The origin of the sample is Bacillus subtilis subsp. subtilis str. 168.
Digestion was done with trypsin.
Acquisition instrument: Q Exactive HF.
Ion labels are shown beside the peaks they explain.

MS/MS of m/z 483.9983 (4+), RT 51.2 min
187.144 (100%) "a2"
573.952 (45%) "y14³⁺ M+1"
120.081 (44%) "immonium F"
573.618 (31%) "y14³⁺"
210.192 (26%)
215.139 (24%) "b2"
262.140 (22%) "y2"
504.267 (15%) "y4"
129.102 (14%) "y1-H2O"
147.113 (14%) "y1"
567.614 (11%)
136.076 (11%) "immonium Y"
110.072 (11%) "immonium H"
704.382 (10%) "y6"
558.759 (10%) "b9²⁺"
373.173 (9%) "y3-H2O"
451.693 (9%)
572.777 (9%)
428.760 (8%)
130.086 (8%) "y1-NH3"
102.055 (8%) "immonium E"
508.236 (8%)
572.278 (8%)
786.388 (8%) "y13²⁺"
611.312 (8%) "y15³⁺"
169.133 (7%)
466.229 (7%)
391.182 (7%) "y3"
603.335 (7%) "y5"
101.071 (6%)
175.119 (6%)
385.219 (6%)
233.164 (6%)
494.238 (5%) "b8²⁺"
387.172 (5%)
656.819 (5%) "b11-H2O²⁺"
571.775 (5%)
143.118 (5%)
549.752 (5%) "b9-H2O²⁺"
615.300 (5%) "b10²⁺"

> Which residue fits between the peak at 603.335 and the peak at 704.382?
The gap comes to 101.047. The residue that fits is threonine (T), residue mass 101.048.

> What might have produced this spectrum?
TLFSTHYHELTVLEDK
P(correct): 0.99
Competing matches: nothing close

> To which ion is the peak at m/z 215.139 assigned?
The peak at m/z 215.139 is the ion b2, which here means the first 2 residues (TL), charge 1+.

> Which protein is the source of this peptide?
DNA mismatch repair protein MutS (mutS, P49849), residues 711 to 726.